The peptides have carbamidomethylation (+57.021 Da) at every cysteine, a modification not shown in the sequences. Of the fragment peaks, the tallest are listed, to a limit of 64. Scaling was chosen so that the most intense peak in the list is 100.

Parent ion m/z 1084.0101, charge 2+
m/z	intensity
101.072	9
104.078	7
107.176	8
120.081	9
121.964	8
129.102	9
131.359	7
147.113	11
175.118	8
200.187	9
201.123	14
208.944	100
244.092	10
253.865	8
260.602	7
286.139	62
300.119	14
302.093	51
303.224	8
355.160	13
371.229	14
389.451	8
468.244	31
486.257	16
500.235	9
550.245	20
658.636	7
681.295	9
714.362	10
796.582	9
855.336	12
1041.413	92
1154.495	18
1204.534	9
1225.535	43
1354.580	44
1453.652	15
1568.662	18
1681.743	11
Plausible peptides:
1. LGDLSIDVEALGESSMSNSDK | 99%
Formula: C88H147N23O38S | Monoisotopic mass: 2165.9998 Da | Matched intensity: 57% | Cleavages seen: 12 of 20 | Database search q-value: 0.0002
Assigned peaks:
y1-H2O 129.10
y1 147.11
int. LS 201.12
b3 286.14
b5-H2O 468.24
b5 486.26
y5 550.25
y6 681.30
b7 714.36
y8 855.34
y10 1041.41
y11 1154.50
y12 1225.54
y13 1354.58
y14 1453.65
y15 1568.66
y16 1681.74

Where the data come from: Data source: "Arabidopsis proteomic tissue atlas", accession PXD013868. The sample was taken from Arabidopsis thaliana. Recorded for this sample: strain: Columbia-0; genotype: wild type. Proteins were proteolysed with trypsin. Peptides were fragmented with HCD and the spectra were recorded on Q Exactive HF.